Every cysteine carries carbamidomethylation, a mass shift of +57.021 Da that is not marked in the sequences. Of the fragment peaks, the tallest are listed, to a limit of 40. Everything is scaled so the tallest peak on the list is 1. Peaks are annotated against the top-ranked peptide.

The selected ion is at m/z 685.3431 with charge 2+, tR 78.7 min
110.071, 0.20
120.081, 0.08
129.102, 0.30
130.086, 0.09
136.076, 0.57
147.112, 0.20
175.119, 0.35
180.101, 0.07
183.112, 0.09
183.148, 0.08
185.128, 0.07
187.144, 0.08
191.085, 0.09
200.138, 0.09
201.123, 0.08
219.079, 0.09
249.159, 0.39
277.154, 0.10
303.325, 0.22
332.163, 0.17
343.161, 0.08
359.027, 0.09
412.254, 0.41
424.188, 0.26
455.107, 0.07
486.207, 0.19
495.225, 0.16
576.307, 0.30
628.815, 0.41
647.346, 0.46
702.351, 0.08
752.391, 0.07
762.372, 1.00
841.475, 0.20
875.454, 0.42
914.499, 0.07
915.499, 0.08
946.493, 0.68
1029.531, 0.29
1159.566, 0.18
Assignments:
175.119  y1 +R
576.307  y6
647.346  y7 +A
762.372  y8 +D
875.454  y9 +I
946.493  y10 +A
277.154  b2 +YL
424.188  b3 +M(ox)
495.225  b4 +A
1029.531  y11-CH4SO
249.159  a2
185.128  internal AI
191.085  internal M(ox)A-CO
219.079  internal M(ox)A
332.163  internal LM(ox)A
136.076  imm Y
Peptide candidates: {"YLM(ox)AIDAGTGSVR": "very high, 99%"}
Modifications: oxidation on M3
Precursor mass error: +0.7 ppm
Bonds covered: 7 of 12

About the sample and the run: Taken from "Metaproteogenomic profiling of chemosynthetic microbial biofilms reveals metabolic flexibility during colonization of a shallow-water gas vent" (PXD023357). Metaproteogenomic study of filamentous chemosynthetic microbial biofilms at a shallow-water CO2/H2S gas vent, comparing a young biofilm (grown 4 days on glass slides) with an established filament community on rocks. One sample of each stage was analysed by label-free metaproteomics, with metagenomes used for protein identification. Enzymatic digestion was performed using trypsin.